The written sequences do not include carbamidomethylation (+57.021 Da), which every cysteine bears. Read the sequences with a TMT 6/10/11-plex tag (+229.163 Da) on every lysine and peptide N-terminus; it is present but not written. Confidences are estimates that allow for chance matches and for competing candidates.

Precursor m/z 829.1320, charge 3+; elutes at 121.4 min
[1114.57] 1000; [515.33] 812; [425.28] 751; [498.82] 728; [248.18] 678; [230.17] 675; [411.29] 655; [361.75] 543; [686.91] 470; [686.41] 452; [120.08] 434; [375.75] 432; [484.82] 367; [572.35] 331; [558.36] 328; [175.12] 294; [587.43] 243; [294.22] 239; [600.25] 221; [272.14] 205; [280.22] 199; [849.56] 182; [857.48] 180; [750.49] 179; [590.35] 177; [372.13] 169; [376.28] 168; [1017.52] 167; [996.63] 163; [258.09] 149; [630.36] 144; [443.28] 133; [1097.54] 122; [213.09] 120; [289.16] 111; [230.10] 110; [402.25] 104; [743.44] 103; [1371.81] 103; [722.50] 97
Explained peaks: 1114.57 (y9), 515.33 (y4), 425.28 (b3++), 498.82 (b4++), 230.17 (intact tag), 686.91 (b7++ isotope), 686.41 (b7++), 120.08 (Imm-F), 375.75 (b2++), 572.35 (b5++), 175.12 (y1), 587.43 (b1), 294.22 (b1++), 600.25 (internal PCNLD), 272.14 (y2-NH3), 849.56 (b3), 857.48 (y7), 750.49 (b2), 372.13 (internal PCN), 1017.52 (y8), 996.63 (b4), 258.09 (internal PC), 630.36 (y5), 1097.54 (y9-NH3), 213.09 (internal DP), 289.16 (y2), 230.10 (internal PC-CO), 402.25 (y3), 743.44 (y6), 1371.81 (b7), 722.50 (a2)
Putative peptide: KYVFFLDPCNLDLINR, very strong
Chemical formula: C110[13C]8H183N25[15N]2O29S | Theoretical neutral mass: 2484.3605 Da | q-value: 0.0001 | Source protein: Choline transporter-like protein 1 (Slc44a1, Q6X893) | Protein's organism: Mus musculus | Precursor neutral mass: 2484.374 Da

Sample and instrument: This sample is of Mus musculus origin. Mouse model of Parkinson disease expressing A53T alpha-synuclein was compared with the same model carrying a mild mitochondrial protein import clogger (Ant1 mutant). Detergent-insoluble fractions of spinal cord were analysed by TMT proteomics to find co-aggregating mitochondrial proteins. The sample: material: spinal cord, Triton X-100 insoluble fraction; extract: 0.5% Triton X-100 insoluble fraction. Enzyme used for proteolysis: trypsin. The instrument used was Orbitrap Fusion Lumos.